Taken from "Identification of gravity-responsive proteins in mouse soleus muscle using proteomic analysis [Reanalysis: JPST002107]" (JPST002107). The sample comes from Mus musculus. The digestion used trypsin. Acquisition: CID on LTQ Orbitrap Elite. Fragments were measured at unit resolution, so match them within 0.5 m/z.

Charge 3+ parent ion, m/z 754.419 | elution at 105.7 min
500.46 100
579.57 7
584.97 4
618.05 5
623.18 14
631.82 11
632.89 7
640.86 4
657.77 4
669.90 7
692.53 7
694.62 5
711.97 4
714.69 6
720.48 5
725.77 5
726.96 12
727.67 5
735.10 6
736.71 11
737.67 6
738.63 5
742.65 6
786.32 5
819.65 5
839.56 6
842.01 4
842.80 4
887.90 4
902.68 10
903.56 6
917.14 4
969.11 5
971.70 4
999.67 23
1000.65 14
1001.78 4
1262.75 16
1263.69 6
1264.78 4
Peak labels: y(6) 692.53; y(8) +PL 902.68; y(9) +P 999.67; y(9)++ 500.46; b(11) 1262.75; b(15)++ 842.01; b(11)-H2O++ 623.18; y(8) 13C 903.56; y(9) 13C 1000.65; b(11) 13C 1263.69
Top hit: Q(-nh3)KMTLESFSKVPPLIASFVR
Confidence: 30%
Could also be: none